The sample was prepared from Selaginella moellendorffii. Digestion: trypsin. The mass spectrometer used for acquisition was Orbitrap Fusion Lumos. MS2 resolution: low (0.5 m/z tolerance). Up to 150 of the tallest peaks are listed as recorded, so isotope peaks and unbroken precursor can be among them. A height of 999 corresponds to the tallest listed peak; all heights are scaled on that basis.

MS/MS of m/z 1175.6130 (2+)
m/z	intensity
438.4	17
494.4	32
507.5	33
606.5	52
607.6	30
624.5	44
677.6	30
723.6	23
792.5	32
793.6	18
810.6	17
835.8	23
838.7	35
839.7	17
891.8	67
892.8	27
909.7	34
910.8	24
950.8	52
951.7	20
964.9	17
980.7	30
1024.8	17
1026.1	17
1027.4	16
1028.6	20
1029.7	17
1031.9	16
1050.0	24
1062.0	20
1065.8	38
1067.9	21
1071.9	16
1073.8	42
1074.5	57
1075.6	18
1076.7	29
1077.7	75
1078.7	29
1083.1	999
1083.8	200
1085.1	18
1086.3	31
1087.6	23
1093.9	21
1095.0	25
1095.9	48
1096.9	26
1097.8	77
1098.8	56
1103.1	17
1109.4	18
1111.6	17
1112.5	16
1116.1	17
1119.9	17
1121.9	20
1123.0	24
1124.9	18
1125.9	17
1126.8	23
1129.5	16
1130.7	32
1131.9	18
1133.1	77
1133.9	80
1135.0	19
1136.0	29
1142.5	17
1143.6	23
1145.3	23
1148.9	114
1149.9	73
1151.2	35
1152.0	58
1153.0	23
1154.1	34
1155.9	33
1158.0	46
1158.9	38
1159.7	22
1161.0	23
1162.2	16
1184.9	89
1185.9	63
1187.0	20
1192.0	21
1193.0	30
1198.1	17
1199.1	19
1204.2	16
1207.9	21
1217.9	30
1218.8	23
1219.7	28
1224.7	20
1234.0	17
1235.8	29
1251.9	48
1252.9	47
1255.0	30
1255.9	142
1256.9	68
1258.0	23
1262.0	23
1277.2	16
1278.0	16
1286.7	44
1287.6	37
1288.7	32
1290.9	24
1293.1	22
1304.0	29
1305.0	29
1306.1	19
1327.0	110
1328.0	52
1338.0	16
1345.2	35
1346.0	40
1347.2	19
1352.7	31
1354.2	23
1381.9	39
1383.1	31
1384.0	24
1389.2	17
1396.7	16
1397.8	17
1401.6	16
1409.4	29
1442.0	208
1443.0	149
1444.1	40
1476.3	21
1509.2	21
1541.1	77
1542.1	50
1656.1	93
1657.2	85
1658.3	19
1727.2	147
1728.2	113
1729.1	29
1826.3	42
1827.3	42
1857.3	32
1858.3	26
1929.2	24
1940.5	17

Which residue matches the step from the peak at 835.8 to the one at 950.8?
Observed difference: 115.0. Matching residue: aspartate (D). Residue mass: 115.0.

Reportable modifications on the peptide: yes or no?
No modification to report.

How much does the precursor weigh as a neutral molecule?
The m/z less the proton mass (1.00728), all multiplied by 2, is 2349.211 Da.

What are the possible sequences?
SVPQLVADVDAASFDDLIAYLK
Match probability: 99%
Other contenders: none close

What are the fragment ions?
* 507.5 = b5-H2O
* 606.5 = b6-H2O
* 677.6 = b7-H2O
* 835.8 = y7
* 891.8 = b9-H2O
* 909.7 = b9
* 910.8 = b9 isotope
* 950.8 = y8
* 951.7 = y8 isotope
* 1067.9 = a11
* 1095.9 = b11
* 1096.9 = b11 isotope
* 1097.8 = y9
* 1098.8 = y9 isotope
* 1148.9 = b12-H2O
* 1184.9 = y10
* 1185.9 = y10 isotope
* 1235.8 = b13-H2O
* 1255.9 = y11
* 1256.9 = y11 isotope
* 1327.0 = y12
* 1328.0 = y12 isotope
* 1442.0 = y13
* 1443.0 = y13 isotope
* 1541.1 = y14
* 1542.1 = y14 isotope
* 1656.1 = y15
* 1657.2 = y15 isotope
* 1727.2 = y16
* 1728.2 = y16 isotope
* 1857.3 = b18
* 1858.3 = b18 isotope

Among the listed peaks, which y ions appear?
y7, y8, y9, y10, y11, y12, y13, y14, y15 and y16.